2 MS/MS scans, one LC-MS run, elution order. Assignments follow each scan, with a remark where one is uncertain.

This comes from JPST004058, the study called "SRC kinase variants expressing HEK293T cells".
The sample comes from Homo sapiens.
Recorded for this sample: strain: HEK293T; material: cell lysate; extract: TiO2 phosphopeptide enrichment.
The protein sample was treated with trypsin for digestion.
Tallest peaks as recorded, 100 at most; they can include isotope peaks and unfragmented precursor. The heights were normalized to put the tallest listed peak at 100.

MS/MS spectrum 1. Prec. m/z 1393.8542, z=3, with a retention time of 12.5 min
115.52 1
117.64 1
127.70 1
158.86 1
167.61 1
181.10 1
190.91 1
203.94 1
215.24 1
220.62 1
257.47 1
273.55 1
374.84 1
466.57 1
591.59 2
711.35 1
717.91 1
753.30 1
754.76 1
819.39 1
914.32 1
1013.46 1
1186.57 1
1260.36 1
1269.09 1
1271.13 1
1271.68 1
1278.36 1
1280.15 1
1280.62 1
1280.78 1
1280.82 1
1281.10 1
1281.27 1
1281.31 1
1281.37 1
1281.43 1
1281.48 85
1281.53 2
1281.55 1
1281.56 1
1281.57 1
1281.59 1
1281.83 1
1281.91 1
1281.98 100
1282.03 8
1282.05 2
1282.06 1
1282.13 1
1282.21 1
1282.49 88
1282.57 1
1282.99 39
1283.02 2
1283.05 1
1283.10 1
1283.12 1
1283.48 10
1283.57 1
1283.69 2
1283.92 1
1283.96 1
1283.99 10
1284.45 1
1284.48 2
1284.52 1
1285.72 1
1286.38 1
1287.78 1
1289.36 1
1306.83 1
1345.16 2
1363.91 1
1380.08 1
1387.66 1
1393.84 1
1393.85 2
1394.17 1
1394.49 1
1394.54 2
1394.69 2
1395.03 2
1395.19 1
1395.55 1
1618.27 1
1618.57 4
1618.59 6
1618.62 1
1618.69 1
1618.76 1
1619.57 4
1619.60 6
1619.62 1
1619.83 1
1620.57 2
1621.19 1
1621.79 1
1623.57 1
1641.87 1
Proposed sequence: not identified

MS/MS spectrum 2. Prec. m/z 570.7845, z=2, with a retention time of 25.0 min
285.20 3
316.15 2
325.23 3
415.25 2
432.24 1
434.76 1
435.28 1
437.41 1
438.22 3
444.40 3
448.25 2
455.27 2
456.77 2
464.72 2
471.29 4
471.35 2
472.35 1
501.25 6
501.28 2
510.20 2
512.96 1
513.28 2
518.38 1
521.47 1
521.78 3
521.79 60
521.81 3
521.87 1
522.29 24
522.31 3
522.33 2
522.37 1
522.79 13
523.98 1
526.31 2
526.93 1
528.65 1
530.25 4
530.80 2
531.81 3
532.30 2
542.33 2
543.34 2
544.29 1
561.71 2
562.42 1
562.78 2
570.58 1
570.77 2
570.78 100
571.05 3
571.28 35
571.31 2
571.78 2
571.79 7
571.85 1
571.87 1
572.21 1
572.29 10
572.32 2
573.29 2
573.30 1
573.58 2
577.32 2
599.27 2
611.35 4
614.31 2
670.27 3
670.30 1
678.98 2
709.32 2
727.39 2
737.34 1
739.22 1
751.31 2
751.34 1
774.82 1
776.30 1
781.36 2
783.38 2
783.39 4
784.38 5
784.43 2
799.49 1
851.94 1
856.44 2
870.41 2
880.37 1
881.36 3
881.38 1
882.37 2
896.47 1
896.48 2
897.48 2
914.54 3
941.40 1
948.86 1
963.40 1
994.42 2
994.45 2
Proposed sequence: RQFS(ph)APNLK - more likely than not
Peaks accounted for:
b3: 432.24
y4: 471.29
b4-H3PO4: 501.25
precursor-H3PO4++: 521.79
precursor-H3PO4++ iso1: 522.29
y5: 542.33
precursor++: 570.78
precursor++ iso1: 571.28
precursor++ iso2: 571.78
precursor++ iso2: 571.79
y6-H3PO4: 611.35
b5: 670.27
y6: 709.32
b7-H3PO4: 783.39
b7: 881.36
b7 iso1: 882.37
b8-H3PO4: 896.47
b8: 994.45